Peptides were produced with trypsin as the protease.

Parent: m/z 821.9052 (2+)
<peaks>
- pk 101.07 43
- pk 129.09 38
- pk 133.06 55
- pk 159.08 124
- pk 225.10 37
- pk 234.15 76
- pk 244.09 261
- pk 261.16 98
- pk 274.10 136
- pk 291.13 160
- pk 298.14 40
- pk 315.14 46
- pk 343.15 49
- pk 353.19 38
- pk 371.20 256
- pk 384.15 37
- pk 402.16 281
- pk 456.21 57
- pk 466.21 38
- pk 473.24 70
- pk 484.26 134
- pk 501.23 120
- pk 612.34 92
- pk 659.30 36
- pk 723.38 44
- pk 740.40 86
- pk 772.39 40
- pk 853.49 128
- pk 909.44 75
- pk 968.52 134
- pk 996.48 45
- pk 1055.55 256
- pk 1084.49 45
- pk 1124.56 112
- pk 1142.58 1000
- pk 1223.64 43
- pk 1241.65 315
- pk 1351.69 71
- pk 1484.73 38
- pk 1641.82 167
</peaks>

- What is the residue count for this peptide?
  15 amino acid residues.

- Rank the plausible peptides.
  SADQVSSDLQQIHSK (confidence 0.99)

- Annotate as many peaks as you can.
  * 159.08 = b2
* 225.10 = internal HS
* 234.15 = y2
* 244.09 = internal DQ
* 274.10 = b3
* 353.19 = y3-H2O
* 371.20 = y3
* 384.15 = b4-H2O
* 402.16 = b4
* 473.24 = a5
* 501.23 = b5
* 612.34 = y5
* 723.38 = y6-NH3
* 740.40 = y6
* 853.49 = y7
* 968.52 = y8
* 1055.55 = y9
* 1124.56 = y10-H2O
* 1142.58 = y10
* 1223.64 = y11-H2O
* 1241.65 = y11
* 1351.69 = y12-H2O
* 1484.73 = y13

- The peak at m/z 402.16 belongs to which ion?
  It is b4 at m/z 402.16: the first 4 residues (SADQ), charge 1+.

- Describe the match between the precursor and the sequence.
  The m/z should be 821.9052 in theory, so the error is 0.0 ppm.

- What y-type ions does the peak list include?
  y2, y3, y5, y6, y7, y8, y9, y10, y11 and y13.